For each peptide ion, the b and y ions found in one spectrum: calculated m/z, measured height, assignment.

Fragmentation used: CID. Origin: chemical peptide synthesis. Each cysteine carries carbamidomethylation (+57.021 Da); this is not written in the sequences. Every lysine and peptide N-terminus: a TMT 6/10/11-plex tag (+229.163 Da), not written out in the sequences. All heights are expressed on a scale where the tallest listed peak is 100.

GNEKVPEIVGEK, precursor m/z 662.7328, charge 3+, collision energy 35
376.2757(25) <y1+>,
401.2346(3) <b2+>,
444.2712(38) <b4++>,
493.8054(85) <b5++>,
500.7975(5) <y7++>,
505.3183(8) <y2+>,
530.2772(11) <b3+>,
542.3318(3) <b6++>,
550.3317(3) <y8++>,
562.3398(47) <y3+>,
606.8531(100) <b7++>,
712.9293(42) <b9++>,
728.9606(16) <y9++>,
741.4401(8) <b10++>,
774.4922(18) <y5+>,
793.4819(3) <y10++>,
805.9614(9) <b11++>,
850.5034(7) <y11++>,
887.5351(5) <b4+>,
903.5349(1) <y6+>,
986.6035(6) <b5+>,
1000.5876(40) <y7+>,
1099.6560(2) <y8+>,
1325.7830(2) <b8+>

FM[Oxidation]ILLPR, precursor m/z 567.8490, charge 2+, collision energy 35
175.1190(14) <y1+>,
272.1717(29) <y2+>,
377.2386(43) <b1+>,
385.2558(15) <y3+>,
498.3398(19) <y4+>,
524.2740(13) <b2+>,
611.4239(28) <y5+>,
637.3581(31) <b3+>,
750.4421(43) <b4+>,
758.4593(23) <y6+>,
863.5262(100) <b5+>,
960.5790(9) <b6+>

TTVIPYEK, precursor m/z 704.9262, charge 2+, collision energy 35
331.2179(5) <b1+>,
376.2757(23) <y1+>,
383.2209(1) <y4++>,
432.2656(9) <b2+>,
489.2971(2) <y6++>,
505.3183(5) <y2+>,
531.3340(39) <b3+>,
644.4180(65) <b4+>,
668.3817(5) <y3+>,
765.4344(100) <y4+>,
878.5185(25) <y5+>,
904.5341(2) <b6+>,
977.5869(7) <y6+>,
1033.5768(11) <b7+>,
1078.6345(9) <y7+>